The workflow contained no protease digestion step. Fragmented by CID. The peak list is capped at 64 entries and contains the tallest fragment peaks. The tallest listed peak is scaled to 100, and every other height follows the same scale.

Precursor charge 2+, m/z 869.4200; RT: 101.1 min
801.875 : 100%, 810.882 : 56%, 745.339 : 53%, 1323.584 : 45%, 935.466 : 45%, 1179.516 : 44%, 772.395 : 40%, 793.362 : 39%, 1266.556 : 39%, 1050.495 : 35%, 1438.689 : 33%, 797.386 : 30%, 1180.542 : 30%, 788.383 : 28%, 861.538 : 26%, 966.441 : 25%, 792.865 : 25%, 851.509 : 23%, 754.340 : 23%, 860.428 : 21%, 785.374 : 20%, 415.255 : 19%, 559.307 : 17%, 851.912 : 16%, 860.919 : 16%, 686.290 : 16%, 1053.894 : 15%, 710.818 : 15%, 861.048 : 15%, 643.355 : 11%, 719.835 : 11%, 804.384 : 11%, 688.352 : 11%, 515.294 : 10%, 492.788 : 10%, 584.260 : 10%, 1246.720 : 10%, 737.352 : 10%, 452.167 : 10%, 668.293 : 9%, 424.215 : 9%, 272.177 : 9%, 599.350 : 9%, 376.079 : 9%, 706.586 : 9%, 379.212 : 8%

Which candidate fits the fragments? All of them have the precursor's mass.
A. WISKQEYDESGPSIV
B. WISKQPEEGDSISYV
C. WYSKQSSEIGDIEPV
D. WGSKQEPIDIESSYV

A, that is, WISKQEYDESGPSIV.

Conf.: 99%
Fragment matches: b14-H2O²⁺ 801.875, b14²⁺ 810.882, b13-H2O²⁺ 745.339, b11 1323.584, b7 935.466, b9 1179.516, b6 772.395, b10 1266.556, b8 1050.495, y13 1438.689, y9 966.441, b13²⁺ 754.340, precursor-H2O²⁺ 860.428, y8-H2O 785.374, y4 415.255, y6 559.307, precursor-NH3²⁺ 860.919, b12²⁺ 710.818, b5 643.355, y13²⁺ 719.835, y7 688.352, b4 515.294, a2 272.177